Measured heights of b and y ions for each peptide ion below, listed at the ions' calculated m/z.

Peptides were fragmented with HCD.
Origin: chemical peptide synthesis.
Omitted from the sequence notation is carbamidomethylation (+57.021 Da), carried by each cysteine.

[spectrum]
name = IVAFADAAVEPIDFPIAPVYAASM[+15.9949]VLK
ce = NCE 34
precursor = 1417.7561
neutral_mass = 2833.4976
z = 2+
|| m/z || height [%] || Annotation ||
|| 213.160 || 30 || b2 ||
|| 284.197 || 82 || b3 ||
|| 502.302 || 24 || b5 ||
|| 593.333 || 23 || y5 ||
|| 664.370 || 27 || y6 ||
|| 688.366 || 65 || b7 ||
|| 735.407 || 33 || y7 ||
|| 759.404 || 45 || b8 ||
|| 898.470 || 43 || y8 ||
|| 1094.591 || 100 || y10 ||
|| 1165.629 || 31 || y11 ||
|| 1375.765 || 44 || y13 ||
|| 1847.998 || 42 || y17 ||

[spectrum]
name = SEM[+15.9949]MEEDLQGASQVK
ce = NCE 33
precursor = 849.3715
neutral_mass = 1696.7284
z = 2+
|| m/z || height [%] || Annotation ||
|| 147.113 || 63 || y1 ||
|| 217.082 || 26 || b2 ||
|| 246.181 || 49 || y2 ||
|| 364.117 || 100 || b3 ||
|| 374.240 || 15 || y3 ||
|| 461.272 || 49 || y4 ||
|| 532.309 || 16 || y5 ||
|| 589.330 || 94 || y6 ||
|| 624.200 || 17 || b5 ||
|| 717.389 || 31 || y7 ||
|| 830.473 || 38 || y8 ||
|| 945.500 || 76 || y9 ||
|| 1074.543 || 76 || y10 ||
|| 1203.585 || 60 || y11 ||
|| 1334.626 || 46 || y12 ||

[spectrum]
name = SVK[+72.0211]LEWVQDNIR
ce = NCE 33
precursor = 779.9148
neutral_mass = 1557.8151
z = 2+
|| m/z || height [%] || Annotation ||
|| 175.119 || 100 || y1 ||
|| 187.108 || 9 || b2 ||
|| 288.203 || 55 || y2 ||
|| 387.224 || 55 || b3 ||
|| 402.246 || 23 || y3 ||
|| 500.308 || 4 || b4 ||
|| 517.273 || 11 || y4 ||
|| 645.331 || 33 || y5 ||
|| 744.400 || 26 || y6 ||
|| 930.479 || 49 || y7 ||
|| 1059.522 || 42 || y8 ||
|| 1157.584 || 4 || b9 ||
|| 1172.606 || 26 || y9 ||